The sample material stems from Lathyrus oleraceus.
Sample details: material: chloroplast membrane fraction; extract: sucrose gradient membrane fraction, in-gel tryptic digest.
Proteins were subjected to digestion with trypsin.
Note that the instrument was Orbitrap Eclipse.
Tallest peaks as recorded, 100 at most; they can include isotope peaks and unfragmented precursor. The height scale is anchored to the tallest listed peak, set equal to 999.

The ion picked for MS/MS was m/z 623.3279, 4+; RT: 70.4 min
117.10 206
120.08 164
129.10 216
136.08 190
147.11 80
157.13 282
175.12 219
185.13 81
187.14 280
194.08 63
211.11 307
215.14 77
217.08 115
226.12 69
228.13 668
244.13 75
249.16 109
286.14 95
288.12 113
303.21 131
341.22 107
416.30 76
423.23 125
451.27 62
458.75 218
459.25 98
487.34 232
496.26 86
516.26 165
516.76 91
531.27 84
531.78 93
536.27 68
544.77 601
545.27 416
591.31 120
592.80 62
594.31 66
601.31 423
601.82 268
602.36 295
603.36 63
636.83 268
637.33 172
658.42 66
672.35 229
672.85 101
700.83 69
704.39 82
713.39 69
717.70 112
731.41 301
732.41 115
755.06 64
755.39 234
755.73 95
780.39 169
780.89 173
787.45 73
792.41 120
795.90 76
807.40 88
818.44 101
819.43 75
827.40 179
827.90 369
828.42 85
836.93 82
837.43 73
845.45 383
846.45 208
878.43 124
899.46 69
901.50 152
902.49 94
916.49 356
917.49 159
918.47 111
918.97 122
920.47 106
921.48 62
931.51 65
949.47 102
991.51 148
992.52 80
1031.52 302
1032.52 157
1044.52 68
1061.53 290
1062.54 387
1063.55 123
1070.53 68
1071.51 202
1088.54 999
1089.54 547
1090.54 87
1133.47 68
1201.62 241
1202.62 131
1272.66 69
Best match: VQLADKYLSEAALGDANEDAIKR (confidence 99%)
PTMs: none; Molecular formula: C107H176N30O38; Calculated monoisotopic mass: 2489.2762 Da; Cleavages seen: 18 of 22; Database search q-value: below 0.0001; Residues the ladder does not order: V1-Q2, A4-K6, S9-E10
Ions assigned: 136.08 Imm-Y, 157.13 internal LA-CO, 175.12 y1, 185.13 internal LA, 211.11 b2-NH3, 217.08 internal SE, 228.13 b2, 244.13 internal DK, 286.14 internal LGD, 288.12 internal SEA, 303.21 y2, 341.22 b3, 416.30 y3, 423.23 y7++, 458.75 y8++, 459.25 y8++ 13C, 487.34 y4, 516.26 y9++, 516.76 y9++ 13C, 544.77 y10++, 545.27 y10++ 13C, 592.80 y11-NH3++, 601.31 y11++, 601.82 y11++ 13C, 602.36 y5, 603.36 y5 13C, 636.83 y12++, 637.33 y12++ 13C, 672.35 y13++, 672.85 y13++ 13C, 731.41 y6, 732.41 y6 13C, 755.06 y21+++, 780.39 y15++, 780.89 y15++ 13C, 818.44 b7, 828.42 y7-NH3, 836.93 y16++, 845.45 y7, 846.45 y7 13C, 899.46 y8-NH3, 916.49 y8, 917.49 y8 13C, 918.47 y17++, 918.97 y17++ 13C, 1031.52 y9, 1032.52 y9 13C, 1070.53 y10-H2O, 1071.51 y10-NH3, 1088.54 y10, 1089.54 y10 13C, 1090.54 y10 13C2, 1201.62 y11, 1202.62 y11 13C, 1272.66 y12